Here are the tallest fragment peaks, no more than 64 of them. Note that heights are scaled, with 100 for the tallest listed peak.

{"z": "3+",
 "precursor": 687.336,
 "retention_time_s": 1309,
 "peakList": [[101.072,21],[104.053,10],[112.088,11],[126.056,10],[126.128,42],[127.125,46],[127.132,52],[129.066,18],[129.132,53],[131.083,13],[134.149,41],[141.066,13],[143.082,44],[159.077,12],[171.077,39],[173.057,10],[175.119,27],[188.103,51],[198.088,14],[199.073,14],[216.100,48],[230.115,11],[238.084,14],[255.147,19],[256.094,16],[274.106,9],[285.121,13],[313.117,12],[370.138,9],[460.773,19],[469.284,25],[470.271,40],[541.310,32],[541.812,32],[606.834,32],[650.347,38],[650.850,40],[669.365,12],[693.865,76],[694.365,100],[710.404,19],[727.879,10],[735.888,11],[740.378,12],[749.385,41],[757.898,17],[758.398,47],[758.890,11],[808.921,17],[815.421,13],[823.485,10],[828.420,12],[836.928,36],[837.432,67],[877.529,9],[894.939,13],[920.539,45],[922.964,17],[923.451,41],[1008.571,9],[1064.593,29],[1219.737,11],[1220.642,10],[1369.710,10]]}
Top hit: NTGN(+0.98)GTQSSMGSPLTRPTPR
Confidence in the match: fairly confident
Calculated mass: 2058.9753 Da
Explained intensity: 63%
Source protein: CLIP-associating protein 2 (Clasp2, Q8BRT1)
Precursor neutral mass: 2058.986 Da
Residues whose order the peaks leave open: N1-T2, G3-N4, G5-T6, G11-S12, P13-R16, P17-P19
Annotation:
101.072	imm. Q
104.053	imm. M
112.088	imm. R-NH3
131.083	TG-CO internal
141.066	TG-H2O internal
159.077	TG internal
173.057	GN(+0.98) internal
175.119	y1
188.103	a2
198.088	b2-H2O
199.073	b2-NH3
216.100	b2
230.115	TQ internal
255.147	y2-NH3
256.094	b3-NH3
274.106	TGN(+0.98) internal
370.138	b4-H2O
460.773	y8-NH3++
469.284	y8++
470.271	y4
541.310	y10++
541.812	y10++ isotope
606.834	y11++
650.347	y12++
650.850	y12++ isotope
693.865	y13++
694.365	y13++ isotope
710.404	y6-NH3
749.385	y14-NH3++
757.898	y14++
823.485	y7-NH3
828.420	y16-NH3++
836.928	y16++
837.432	y16++ isotope
920.539	y8-NH3
922.964	y18++
1064.593	y10-NH3
1369.710	y13-NH3

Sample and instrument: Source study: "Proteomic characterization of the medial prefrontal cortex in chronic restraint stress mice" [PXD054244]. Source species: Mus musculus. Sample details: material: medial prefrontal cortex. Digestion protease: trypsin. Data were collected on Orbitrap Fusion Lumos.